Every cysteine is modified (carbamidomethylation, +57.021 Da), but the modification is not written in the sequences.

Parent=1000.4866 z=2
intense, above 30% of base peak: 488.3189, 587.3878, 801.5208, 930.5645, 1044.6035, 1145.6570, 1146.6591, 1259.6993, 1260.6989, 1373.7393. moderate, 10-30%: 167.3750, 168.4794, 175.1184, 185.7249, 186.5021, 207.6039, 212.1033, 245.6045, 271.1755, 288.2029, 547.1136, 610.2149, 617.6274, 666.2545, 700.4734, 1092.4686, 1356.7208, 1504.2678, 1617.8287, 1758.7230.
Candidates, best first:
1) GDNPNENNTNETLVSILR (confidence 99%)
Formula: C81H134N26O33
Monoisotopic mass: 1998.9607 Da
Precursor mass error: -1.0 ppm
Share of listed intensity explained: 75%
Cleavages seen: 11 of 17
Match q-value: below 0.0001
Measured neutral mass: 1998.959 Da
Assigned peaks: 175.1184 [y1] | 212.1033 [internal-NP] | 271.1755 [y2-17] | 288.2029 [y2] | 488.3189 [y4] | 587.3878 [y5] | 610.2149 [b6-17] | 700.4734 [y6] | 801.5208 [y7] | 930.5645 [y8] | 1044.6035 [y9] | 1145.6570 [y10] | 1146.6591 [y10 M+1] | 1259.6993 [y11] | 1260.6989 [y11 M+1] | 1356.7208 [y12-17] | 1373.7393 [y12]

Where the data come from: The sample is from Flavobacterium johnsoniae UW101. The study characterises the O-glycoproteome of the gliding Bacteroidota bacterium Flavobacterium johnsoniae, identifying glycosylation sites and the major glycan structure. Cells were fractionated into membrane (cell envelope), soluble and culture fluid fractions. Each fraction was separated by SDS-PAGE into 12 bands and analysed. Sample details: strain: UW101; extract: SDS-PAGE gel bands, trypsin digest. The protein sample was treated with trypsin for digestion. Run on Orbitrap Fusion Lumos.